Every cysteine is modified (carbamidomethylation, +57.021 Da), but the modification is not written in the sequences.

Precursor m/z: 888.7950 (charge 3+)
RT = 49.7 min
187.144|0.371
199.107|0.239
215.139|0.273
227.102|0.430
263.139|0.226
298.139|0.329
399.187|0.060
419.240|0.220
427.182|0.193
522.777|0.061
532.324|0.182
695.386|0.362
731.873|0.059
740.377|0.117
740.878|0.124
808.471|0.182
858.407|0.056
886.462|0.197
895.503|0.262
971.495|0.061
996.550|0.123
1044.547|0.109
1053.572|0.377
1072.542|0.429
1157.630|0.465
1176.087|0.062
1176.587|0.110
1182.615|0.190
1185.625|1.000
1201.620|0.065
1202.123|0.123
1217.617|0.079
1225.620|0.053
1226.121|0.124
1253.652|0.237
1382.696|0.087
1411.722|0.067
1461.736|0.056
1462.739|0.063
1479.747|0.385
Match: TLVSVDRDWIPEAEGTSLYIRPF
Reliability: 99%
PTMs: none | Chemical formula: C122H186N30O37 | Monoisotopic mass: 2663.3595 Da | Precursor mass error: +1.4 ppm | Explained intensity: 95%
Interpreted peaks: a2 (187.144), int PE-CO (199.107), b2 (215.139), int PE (227.102), y2 (263.139), int PEA (298.139), y3 (419.240), int PEAE (427.182), y4 (532.324), y5 (695.386), y13 2+ (740.377), y13 2+ isotope (740.878), y6 (808.471), b8 (886.462), y7 (895.503), y8 (996.550), a9 (1044.547), y9 (1053.572), b9 (1072.542), a10 (1157.630), y20 2+ (1176.087), y20 2+ isotope (1176.587), y10 (1182.615), b10 (1185.625), b21 2+ (1201.620), b21 2+ isotope (1202.123), y21 2+ (1225.620), y21 2+ isotope (1226.121), y11 (1253.652), y12 (1382.696), b12 (1411.722), y13-H2O (1461.736), y13-H2O isotope (1462.739), y13 (1479.747)

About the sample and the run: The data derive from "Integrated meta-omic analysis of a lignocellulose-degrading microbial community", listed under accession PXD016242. Experimental condition: organism: SEM1b microbial consortium (Ruminiclostridium thermocellum, Coprothermobacter proteolyticus, Methanothermobacter thermautotrophicus and others); material: cells from culture; medium: spruce cellulose medium; time: 13 h. For digestion, trypsin was used. These are HCD spectra acquired on Q Exactive.